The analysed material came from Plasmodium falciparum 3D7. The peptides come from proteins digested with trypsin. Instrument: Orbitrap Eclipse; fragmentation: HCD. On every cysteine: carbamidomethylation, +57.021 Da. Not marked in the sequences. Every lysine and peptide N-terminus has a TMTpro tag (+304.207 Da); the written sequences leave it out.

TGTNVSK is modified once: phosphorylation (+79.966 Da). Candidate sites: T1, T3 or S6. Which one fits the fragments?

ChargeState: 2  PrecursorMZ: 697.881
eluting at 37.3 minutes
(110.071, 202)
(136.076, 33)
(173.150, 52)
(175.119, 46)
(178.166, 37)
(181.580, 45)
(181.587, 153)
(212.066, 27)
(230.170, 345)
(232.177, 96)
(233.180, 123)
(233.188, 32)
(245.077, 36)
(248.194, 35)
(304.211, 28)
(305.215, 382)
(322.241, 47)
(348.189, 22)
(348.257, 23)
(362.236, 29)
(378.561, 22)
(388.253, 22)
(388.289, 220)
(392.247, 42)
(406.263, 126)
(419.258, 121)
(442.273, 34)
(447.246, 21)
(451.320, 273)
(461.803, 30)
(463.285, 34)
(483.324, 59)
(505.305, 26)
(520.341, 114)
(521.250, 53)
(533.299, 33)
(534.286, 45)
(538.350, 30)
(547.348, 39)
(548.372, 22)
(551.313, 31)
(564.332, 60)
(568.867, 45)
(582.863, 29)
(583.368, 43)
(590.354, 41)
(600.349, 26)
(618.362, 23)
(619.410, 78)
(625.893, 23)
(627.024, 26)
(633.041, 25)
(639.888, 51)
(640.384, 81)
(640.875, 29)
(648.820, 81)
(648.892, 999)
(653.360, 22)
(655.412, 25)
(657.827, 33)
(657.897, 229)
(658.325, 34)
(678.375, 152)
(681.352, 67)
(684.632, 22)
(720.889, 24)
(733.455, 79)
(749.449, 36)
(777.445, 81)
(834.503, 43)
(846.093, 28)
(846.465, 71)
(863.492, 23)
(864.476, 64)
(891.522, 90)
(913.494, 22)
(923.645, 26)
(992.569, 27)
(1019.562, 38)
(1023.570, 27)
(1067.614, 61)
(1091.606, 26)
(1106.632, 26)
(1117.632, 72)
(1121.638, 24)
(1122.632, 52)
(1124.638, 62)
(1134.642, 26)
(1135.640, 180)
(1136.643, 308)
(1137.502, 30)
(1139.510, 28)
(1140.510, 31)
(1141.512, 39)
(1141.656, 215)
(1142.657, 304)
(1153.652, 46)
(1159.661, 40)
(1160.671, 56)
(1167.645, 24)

S6 bears the modification, and the peptide is TGTNVS(ph)K. The observation of b3+ at 564.332, b4+ at 678.375 and b5+ at 777.445 is consistent with S6 and inconsistent with T3. With the modification on S6 there is a fit to b1+ at 406.263, b4+ at 678.375 and b5+ at 777.445; with it on T1 there is not.

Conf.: near certain
Fragment assignments: 648.892 is prec-H3PO4++, 305.215 is cleaved tag, 451.320 is y1+, 678.375 is b4+, 406.263 is b1+, 520.341 is y2-H3PO4+, 891.522 is y6-H3PO4+, 777.445 is b5+, 733.455 is y4-H3PO4+, 619.410 is y3-H3PO4+, 846.465 is b6-H3PO4+, 564.332 is b3+, 834.503 is y5-H3PO4+, 749.449 is a5+, 463.285 is b2+